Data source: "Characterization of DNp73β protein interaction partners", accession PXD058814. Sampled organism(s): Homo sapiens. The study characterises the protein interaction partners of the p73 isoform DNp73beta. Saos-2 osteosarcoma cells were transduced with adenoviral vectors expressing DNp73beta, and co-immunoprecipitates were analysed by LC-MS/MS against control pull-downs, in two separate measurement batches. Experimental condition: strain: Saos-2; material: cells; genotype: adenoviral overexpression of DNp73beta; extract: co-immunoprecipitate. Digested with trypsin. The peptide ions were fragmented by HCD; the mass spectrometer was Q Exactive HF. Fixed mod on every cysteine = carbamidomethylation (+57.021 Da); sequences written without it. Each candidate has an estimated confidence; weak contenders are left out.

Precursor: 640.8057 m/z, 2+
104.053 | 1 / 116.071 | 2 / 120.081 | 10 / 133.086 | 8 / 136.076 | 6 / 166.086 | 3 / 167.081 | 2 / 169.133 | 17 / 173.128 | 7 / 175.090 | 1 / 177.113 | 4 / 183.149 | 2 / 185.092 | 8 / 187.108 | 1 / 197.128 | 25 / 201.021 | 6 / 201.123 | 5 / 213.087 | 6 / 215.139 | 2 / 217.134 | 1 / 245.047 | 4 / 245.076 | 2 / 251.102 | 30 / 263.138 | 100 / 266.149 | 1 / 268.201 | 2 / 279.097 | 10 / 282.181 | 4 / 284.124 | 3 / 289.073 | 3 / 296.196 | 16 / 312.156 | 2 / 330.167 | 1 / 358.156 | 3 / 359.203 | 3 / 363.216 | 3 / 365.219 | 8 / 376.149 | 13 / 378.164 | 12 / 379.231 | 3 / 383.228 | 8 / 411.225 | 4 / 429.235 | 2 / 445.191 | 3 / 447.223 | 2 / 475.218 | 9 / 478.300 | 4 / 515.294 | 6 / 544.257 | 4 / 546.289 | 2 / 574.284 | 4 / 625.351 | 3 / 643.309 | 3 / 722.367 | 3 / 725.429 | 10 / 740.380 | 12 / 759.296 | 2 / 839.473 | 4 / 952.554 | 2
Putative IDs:
#1 DYPVVSIEDPF (firm, 99%)
Modifications: none
Explained intensity: 73%
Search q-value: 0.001
Measured neutral mass: 1279.597 Da
Order not shown by the fragments: D1-Y2, S6-E8
Peak identities:
mz,ion
120.081,Imm-F
136.076,Imm-Y
166.086,y1+
169.133,internal PV-CO
173.128,internal SI-CO
185.092,internal DP-CO
187.108,internal VS
197.128,internal PV
201.123,internal SI
213.087,internal DP
245.076,internal ED
251.102,a2+
263.138,y2+
279.097,b2+
296.196,internal PVV
312.156,internal SIE-H2O
330.167,internal SIE
376.149,b3+
378.164,y3+
383.228,internal PVVS
429.235,internal VSIE
445.191,internal SIED
447.223,a4+
475.218,b4+
546.289,a5+
574.284,b5+
625.351,internal PVVSIE
643.309,b6-H2O+